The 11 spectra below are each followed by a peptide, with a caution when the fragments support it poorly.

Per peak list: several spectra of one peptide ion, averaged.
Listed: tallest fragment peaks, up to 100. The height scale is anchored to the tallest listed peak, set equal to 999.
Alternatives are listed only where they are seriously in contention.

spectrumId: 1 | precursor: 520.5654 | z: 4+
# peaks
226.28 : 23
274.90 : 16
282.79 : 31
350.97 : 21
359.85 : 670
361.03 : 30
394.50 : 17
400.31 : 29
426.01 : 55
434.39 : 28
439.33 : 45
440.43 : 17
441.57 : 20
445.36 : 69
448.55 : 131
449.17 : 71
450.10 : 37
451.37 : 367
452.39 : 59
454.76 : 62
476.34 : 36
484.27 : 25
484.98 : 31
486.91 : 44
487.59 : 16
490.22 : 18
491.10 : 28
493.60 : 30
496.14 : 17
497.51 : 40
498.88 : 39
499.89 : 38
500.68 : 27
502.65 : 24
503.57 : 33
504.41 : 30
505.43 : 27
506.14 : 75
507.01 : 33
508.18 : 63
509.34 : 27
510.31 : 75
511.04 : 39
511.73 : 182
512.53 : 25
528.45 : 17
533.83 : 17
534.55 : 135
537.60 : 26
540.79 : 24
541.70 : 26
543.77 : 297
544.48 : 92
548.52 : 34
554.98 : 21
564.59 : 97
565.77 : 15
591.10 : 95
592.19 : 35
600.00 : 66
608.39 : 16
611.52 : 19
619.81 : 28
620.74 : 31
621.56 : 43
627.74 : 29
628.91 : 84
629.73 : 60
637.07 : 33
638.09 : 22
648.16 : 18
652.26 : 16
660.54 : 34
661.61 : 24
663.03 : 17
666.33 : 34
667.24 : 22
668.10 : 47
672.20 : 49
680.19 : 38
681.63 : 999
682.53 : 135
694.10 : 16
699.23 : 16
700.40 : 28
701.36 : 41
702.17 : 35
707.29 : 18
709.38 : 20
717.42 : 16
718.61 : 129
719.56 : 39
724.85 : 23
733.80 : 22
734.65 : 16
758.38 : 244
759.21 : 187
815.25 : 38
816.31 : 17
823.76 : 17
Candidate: (+304.21)-K(+304.21)LTC(+57.02)SYPGIK(+304.21), 99%
Modified residues: an iTRAQ 8-plex tag on the N-terminus, an iTRAQ 8-plex tag on K1, carbamidomethylation on C4 and an iTRAQ 8-plex tag on K10
Formula: C73[13C]21H159N22[15N]3O24S
Matched intensity: 42%
Source protein: Phosphoribulokinase, chloroplastic (At1g32060, P25697)
Residues: 292-301
Order not shown by the fragments: K1-Y6
Ion assignments: y4 2+ 359.85 | y1 451.37 | y1 iso1 452.39 | y2 564.59 | y2 iso1 565.77 | b5-H2O 2+ 591.10 | y3 621.56 | b6 2+ 681.63 | y4 718.61 | y4 iso1 719.56 | b8 2+ 758.38

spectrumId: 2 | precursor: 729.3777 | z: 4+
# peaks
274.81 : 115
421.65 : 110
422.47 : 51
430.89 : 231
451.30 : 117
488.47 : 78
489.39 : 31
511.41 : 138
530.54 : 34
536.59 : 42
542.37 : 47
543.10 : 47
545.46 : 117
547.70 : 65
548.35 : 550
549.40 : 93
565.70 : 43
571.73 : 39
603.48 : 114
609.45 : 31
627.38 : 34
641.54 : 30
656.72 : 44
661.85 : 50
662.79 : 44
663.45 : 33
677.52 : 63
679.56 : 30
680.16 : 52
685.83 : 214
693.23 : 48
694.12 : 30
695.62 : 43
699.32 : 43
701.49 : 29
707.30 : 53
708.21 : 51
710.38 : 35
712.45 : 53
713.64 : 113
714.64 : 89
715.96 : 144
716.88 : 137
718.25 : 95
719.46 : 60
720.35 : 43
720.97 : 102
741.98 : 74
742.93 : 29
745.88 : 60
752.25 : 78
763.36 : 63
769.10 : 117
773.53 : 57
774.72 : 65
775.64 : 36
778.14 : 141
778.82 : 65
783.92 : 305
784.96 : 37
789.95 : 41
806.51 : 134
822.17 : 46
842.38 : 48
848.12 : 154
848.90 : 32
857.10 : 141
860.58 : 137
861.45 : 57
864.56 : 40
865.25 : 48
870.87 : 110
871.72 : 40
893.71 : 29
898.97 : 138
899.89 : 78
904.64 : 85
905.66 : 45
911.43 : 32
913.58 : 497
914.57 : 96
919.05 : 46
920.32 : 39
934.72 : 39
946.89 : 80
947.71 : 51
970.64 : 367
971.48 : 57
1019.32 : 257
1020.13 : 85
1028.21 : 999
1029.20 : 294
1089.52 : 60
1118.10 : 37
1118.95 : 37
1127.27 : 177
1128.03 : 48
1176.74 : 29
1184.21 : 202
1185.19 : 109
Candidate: (+304.21)-EEYTTRPATEETINDPTNPK(+304.21), 99%
Modified residues: an iTRAQ 8-plex tag on the N-terminus and an iTRAQ 8-plex tag on K20
Formula: C111[13C]14H200N32[15N]2O45
Matched intensity: 43%
Source protein: 4-alpha-glucanotransferase DPE2 (DPE2, Q8RXD9)
Residues: 875-894
Order not shown by the fragments: E1-E2, Y3-E11
Ion assignments: y2 2+ 274.81 | y5 2+ 430.89 | y1 451.30 | y7 2+ or b2-H2O 545.46 | y2 548.35 | y2 iso1 549.40 | y4 763.36 | b11 2+ 806.51 | b12-H2O 2+ 848.12 | b12 2+ 857.10 | y5 860.58 | y5 iso1 861.45 | b13-H2O 2+ 904.64 | b13 2+ 913.58 | b14 2+ 970.64 | b15 2+ 1028.21 | y7 1089.52 | b17 2+ 1127.27 | y18 2+ 1176.74 | b18 2+ 1184.21

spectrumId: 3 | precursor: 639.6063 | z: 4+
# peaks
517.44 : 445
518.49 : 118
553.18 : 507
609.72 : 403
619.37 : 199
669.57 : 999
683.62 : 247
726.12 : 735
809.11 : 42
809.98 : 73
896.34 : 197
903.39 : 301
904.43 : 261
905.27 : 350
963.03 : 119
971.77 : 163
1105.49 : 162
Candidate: (+304.21)-LVVMDNELGSLMQALEGK(+304.21), 60%
Ion assignments: b2 517.44 | b2 iso1 518.49 | y3-H2O 619.37 | y10 2+ 669.57 | y11 2+ 726.12 | y14-H2O 2+ or y14-NH3 2+ 896.34 | b14 2+ 903.39 | y14 2+ 905.27 | b7 1105.49

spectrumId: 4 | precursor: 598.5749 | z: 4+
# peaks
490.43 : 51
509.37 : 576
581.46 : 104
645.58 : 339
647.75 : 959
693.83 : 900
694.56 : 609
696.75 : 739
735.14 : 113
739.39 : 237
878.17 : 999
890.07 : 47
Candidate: (+304.21)-IFFHGWFM(+15.99)GPLTEGK(+304.21), 45% or (+304.21)-IFFHGW(+15.99)FMGPLTEGK(+304.21), 15%
The doubt is over which residue is modified.
Ion assignments (best match): y2-H2O 490.43 | b8 2+ 693.83 | b12 2+ 878.17

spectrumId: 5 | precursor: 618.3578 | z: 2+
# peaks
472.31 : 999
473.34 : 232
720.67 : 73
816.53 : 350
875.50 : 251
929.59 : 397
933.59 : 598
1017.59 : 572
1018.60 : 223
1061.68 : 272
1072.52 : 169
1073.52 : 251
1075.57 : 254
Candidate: (+304.21)-GC(+57.02)LELLAR, 90%
Modified residues: an iTRAQ 8-plex tag on the N-terminus and carbamidomethylation on C2
Formula: C46[13C]7H94N15[15N]O15S
Matched intensity: 32%
Source protein: Bifunctional protein FolD 2 (FOLD2, Q9LHH7)
Residues: 153-160
Order not shown by the fragments: G1-E4, L5-A7
Ion assignments: y4 472.31 | y4 iso1 473.34 | b7 1061.68

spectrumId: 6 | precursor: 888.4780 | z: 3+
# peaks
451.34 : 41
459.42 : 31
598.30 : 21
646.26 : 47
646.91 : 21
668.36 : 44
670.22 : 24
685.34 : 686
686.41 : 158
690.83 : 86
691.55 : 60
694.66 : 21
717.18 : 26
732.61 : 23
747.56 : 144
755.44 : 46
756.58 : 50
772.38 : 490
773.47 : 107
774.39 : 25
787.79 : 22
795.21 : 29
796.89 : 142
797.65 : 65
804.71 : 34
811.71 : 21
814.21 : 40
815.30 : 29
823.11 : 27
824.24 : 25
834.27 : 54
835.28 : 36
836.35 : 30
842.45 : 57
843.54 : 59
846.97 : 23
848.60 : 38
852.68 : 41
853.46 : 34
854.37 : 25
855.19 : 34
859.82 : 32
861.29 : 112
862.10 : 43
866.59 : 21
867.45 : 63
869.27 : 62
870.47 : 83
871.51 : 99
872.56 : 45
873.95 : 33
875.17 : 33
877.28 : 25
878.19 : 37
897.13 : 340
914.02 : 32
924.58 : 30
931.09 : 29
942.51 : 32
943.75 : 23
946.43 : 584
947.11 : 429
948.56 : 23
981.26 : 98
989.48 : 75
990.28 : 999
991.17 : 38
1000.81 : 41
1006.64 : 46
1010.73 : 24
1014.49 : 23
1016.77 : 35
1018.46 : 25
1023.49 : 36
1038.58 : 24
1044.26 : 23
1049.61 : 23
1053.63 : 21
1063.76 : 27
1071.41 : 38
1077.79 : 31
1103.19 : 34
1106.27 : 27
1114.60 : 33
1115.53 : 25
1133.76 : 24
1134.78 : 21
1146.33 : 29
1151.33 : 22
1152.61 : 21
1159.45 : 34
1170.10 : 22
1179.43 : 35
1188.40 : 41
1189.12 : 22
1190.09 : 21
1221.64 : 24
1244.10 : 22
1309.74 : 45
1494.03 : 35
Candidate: (+304.21)-VDLYENGTIAIVEAVSPELGNR, 99%
Modified residues: an iTRAQ 8-plex tag on the N-terminus
Formula: C110[13C]7H191N30[15N]O39
Matched intensity: 57%
Order not shown by the fragments: V1-E5, N6-I9, P17-R22
Ion assignments: y6 685.34 | y6 iso1 686.41 | b10 2+ 690.83 | b11 2+ 747.56 | y7 772.38 | y7 iso1 773.47 | b12 2+ 796.89 | b13 2+ or y17-H2O 2+ 861.29 | y17 2+ 870.47 | y8 871.51 | y8 iso1 872.56 | b14 2+ 897.13 | y9 942.51 | b15 2+ 946.43 | b16-H2O 2+ 981.26 | b16 2+ 990.28 | b9 1309.74

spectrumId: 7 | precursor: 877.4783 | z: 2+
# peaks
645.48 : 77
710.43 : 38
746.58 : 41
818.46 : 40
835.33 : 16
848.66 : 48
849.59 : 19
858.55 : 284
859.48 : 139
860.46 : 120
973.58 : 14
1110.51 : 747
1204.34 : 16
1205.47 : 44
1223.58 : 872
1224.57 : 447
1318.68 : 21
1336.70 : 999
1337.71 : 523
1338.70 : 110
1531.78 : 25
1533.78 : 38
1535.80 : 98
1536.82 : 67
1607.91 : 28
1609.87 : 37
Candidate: (+304.21)-LIITMPASMSTER, 90%
Modified residues: an iTRAQ 8-plex tag on the N-terminus
Formula: C68[13C]7H132N19[15N]O23S2
Matched intensity: 85%
Source protein: Cysteine synthase 1 (OASA1, P47998)
Residues: 93-105
Order not shown by the fragments: T4-P6, S8-R13
Ion assignments: y6 710.43 | a5 848.66 | b5-H2O 858.55 | b5-H2O iso1 859.48 | b6 973.58 | y10 1110.51 | y11-H2O 1205.47 | y11 1223.58 | y11 iso1 1224.57 | y12-H2O 1318.68 | y12 1336.70 | y12 iso1 1337.71

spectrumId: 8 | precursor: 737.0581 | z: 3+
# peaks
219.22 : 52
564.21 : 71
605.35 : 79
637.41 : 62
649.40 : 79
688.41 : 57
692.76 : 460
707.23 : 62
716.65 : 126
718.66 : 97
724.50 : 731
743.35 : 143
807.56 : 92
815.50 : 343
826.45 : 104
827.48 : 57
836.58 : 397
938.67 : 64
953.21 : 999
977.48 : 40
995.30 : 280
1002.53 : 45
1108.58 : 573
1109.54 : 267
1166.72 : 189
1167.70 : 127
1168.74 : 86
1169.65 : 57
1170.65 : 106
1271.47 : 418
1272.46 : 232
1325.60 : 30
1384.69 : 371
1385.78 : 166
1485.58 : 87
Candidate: (+304.21)-EGQNDIFYITGESK(+304.21), 90%
Modified residues: an iTRAQ 8-plex tag on the N-terminus and an iTRAQ 8-plex tag on K14
Formula: C84[13C]14H153N23[15N]2O32
Matched intensity: 58%
Order not shown by the fragments: E1-F7, G11-E12, S13-K14
Ion assignments: y3-H2O 649.40 | b9 2+ 692.76 | y4-NH3 707.23 | y4 724.50 | b10 2+ 743.35 | y5-H2O 807.56 | b12 2+ 836.58 | y6 938.67 | b7 1108.58 | b7 iso1 1109.54 | b8 1271.47 | b8 iso1 1272.46 | b9 1384.69 | b9 iso1 1385.78 | b10 1485.58

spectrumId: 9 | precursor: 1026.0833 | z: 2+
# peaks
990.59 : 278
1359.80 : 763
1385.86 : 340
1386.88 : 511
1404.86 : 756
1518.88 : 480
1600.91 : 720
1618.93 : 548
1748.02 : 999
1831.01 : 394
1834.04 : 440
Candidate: (+304.21)-EVDEQILNIQNK(+304.21), 60%
Ion assignments: a6 990.59 | y10 1518.88 | b11 1600.91

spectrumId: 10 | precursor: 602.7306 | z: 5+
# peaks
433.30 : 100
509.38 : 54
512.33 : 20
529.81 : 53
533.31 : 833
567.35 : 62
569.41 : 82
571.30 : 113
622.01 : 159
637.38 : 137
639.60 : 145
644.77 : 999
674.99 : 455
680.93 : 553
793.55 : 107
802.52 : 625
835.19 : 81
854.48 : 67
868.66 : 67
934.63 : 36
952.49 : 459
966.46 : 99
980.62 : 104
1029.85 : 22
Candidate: (+304.21)-QYADAVIEVLPTTLIPDDNEGK(+304.21), 60%
Ion assignments: b1 433.30 | b7 2+ 533.31 | y3 637.38 | y12-H2O 2+ 793.55 | y12 2+ 802.52 | b6-H2O 934.63 | b6 952.49 | b15 2+ 966.46 | y16 2+ 1029.85

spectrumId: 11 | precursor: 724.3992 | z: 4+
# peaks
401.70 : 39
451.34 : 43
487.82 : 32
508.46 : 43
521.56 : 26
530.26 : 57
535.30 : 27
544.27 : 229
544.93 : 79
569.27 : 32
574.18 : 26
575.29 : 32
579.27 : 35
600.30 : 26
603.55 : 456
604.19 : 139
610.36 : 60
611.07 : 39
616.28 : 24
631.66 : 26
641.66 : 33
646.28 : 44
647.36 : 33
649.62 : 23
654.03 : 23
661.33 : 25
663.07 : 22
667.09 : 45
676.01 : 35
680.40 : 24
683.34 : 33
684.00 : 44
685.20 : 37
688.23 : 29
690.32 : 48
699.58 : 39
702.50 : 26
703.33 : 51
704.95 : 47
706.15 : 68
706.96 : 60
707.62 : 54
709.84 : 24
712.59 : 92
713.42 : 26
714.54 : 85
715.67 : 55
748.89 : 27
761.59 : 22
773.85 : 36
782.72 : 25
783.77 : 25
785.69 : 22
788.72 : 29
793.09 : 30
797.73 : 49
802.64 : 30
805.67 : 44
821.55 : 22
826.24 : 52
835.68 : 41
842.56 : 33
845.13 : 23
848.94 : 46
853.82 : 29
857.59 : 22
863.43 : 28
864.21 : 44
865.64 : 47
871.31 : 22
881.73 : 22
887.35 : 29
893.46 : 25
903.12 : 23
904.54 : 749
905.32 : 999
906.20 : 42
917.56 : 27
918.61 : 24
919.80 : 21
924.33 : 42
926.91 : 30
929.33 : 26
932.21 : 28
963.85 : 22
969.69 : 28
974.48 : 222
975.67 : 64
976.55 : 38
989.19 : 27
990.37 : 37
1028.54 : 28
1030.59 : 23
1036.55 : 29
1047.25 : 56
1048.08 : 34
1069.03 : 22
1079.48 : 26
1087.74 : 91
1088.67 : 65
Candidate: (+304.21)-EVIGVDGIPPSQC(+57.02)IPEITHFILR, 99%
Modified residues: an iTRAQ 8-plex tag on the N-terminus and carbamidomethylation on C13
Formula: C124[13C]7H212N33[15N]O37S
Matched intensity: 31%
Source protein: 4-alpha-glucanotransferase DPE2 (DPE2, Q8RXD9)
Residues: 831-853
Order not shown by the fragments: E1-I3, V5-D6, P9-P15, E16-R23
Ion assignments: b8 2+ 544.27 | y15 3+ 603.55 | b3 646.28 | b4 703.33 | y15 2+ 904.54 | b6 917.56 | b7 974.48 | b7 iso1 975.67 | y8 1028.54 | b8 or y19-H2O 2+ 1087.74

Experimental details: Sampled organism(s): Arabidopsis thaliana. Fragmentation: CID. Fragments were measured at unit resolution, so match them within 0.5 m/z.